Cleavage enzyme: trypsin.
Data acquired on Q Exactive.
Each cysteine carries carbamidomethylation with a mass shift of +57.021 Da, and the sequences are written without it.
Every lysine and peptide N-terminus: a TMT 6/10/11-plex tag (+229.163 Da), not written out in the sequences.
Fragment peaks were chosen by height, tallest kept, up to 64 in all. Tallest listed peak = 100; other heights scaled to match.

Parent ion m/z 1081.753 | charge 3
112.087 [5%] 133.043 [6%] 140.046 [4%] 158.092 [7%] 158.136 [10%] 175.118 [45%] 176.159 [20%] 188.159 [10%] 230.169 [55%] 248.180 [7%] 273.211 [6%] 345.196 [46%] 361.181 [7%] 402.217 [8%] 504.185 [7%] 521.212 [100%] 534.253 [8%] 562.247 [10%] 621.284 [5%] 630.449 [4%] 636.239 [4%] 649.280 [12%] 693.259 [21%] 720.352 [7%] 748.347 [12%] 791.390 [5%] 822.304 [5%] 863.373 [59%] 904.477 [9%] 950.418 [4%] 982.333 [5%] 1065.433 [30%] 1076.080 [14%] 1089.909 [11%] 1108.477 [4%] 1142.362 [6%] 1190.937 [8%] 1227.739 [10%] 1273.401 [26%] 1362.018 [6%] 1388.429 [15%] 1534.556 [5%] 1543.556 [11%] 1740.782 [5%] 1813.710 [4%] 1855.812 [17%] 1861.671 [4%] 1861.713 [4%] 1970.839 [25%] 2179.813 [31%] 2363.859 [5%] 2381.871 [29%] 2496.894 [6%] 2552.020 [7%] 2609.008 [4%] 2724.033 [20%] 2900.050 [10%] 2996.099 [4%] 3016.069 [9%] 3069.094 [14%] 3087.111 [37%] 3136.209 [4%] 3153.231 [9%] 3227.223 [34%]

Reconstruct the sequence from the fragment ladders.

Precursor m/z 1081.753 at 3+ works out to 3242.237 Da neutral mass.

The y series goes from the C-terminus, and its starting value is water plus a proton (19.018):
y1 175.118: +156.100 = R
y 361.181: +186.063 = possibly W, or A + D, or E + G (order not shown)
y 521.212: +160.031 = C(+57.02)
y 636.239: +115.027 = D
y 693.259: +57.020 = G
y 822.304: +129.045 = E
y 982.333: +160.029 = C(+57.02)
y 1142.362: +160.029 = C(+57.02)
y 1273.401: +131.039 = M
y 1388.429: +115.028 = D
From the last y ion to the whole peptide (MH+): 1854.82 = a stretch of undetermined residues

Start at 1.007 (a proton) and follow the b series from the N-terminus:
b1 345.196: +344.189 = D with the terminal +229.16
b2 402.217: +57.021 = G
b3 562.247: +160.030 = C(+57.02)
b4 649.280: +87.033 = S
b5 748.347: +99.067 = V
b6 863.373: +115.026 = D
b8 1065.433: +202.060 = possibly A + M, or D + S (order not shown)
b 1740.782: +675.349 = a stretch of undetermined residues
b 1855.812: +115.030 = D
b 1970.839: +115.027 = D

Sequence with mass gaps: DGCSVD[gap 202.060][gap 675.349]DDMCCEGDC[gap 186.063]R.

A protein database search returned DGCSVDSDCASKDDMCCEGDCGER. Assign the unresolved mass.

202.060: SD, 202.059 by calculation
675.349: C[Carbamidomethyl]ASK[TMT6plex], 675.358 by calculation
186.063: GE, 186.064 by calculation
Peptide mass: 3242.239 Da (calculated).

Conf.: 99%
Labelled peaks: 112.087: imm. R-NH3; 133.043: imm. C(cam); 158.092: y1-NH3; 175.118: y1; 230.169: tag ion; 345.196: b1; 361.181: y3; 402.217: b2; 504.185: y4-NH3; 521.212: y4; 534.253: a3; 562.247: b3; 621.284: a4; 636.239: y5; 649.280: b4; 693.259: y6; 720.352: a5; 748.347: b5; 822.304: y7; 863.373: b6; 982.333: y8; 1065.433: b8; 1076.080: precursor-NH3(3+); 1089.909: y16(2+); 1142.362: y9; 1190.937: y18(2+); 1273.401: y10; 1362.018: b20(2+); 1388.429: y11; 1740.782: b12; 1855.812: b13; 1970.839: b14; 2363.859: y18-NH3